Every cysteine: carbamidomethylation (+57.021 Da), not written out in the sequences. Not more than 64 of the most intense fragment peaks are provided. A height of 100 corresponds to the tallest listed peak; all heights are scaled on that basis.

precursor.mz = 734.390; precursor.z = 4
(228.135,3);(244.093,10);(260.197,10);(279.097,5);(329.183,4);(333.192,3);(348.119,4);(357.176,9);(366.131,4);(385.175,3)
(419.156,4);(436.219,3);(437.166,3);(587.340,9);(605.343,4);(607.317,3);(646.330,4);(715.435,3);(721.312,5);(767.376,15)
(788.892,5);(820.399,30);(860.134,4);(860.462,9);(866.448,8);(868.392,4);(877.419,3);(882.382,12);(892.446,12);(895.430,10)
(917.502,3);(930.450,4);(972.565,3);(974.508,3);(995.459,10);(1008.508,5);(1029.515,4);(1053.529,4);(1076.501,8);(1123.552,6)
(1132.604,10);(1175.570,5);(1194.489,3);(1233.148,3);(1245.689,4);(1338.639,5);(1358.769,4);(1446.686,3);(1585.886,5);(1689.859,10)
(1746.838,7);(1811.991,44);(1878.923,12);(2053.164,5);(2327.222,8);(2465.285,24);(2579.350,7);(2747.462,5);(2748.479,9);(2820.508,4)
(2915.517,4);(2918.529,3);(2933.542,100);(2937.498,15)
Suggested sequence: DAGIIHCDLKPENILLCASVKPTEIK
ID confidence: very strong
Modifications: only the fixed ones; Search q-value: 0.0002; Neutral mass: 2933.531 Da; Order taken from the database: D1-A2, C7-D8, P11-E12, N13-I14, A18-V20, P22-E24, I25-K26
Peaks accounted for: 260.197 (y2 +IK), 587.340 (y5 +PTE), 715.435 (y6 +K), 972.565 (y9 +ASV), 1132.604 (y10 +C), 1245.689 (y11 +L), 1358.769 (y12 +L), 1585.886 (y14 +NI), 1811.991 (y16 +PE), 2053.164 (y18 +LK), 2465.285 (y21 +HCD), 1233.148 (y21++), 860.134 (y22+++ +I), 2748.479 (y24 +GI), 244.093 (b3 +DAG), 357.176 (b4 +I), 607.317 (b6 +IH), 882.382 (b8 +CD), 995.459 (b9 +L), 1123.552 (b10 +K), 788.892 (b14++), 1689.859 (b15 +L), 892.446 (b24+++), 1008.508 (b18-H2O++), 329.183 (a4), 228.135 (int NI), 860.462 (y22+++ M+1)

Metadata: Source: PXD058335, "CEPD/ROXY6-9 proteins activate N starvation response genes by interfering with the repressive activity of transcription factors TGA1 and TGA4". The sample under study is from Arabidopsis thaliana. Roots labeled with 150 µM biotin for 1 h; streptavidin bead enrichment of biotinylated proteins, SDS-PAGE in-gel trypsin digest, C18 StageTip cleanup; nanoLC-MS/MS on Q Exactive HF, DDA top10 HCD. Experimental condition: strain: Col-0; material: root; treatment: biotin 150 µM, 1 h; extract: streptavidin pull-down of biotinylated proteins. The peptides come from proteins digested with trypsin. Which instrument? Q Exactive HF. Processing: isotope clusters collapsed and converted to charge 1; other peaks left as measured.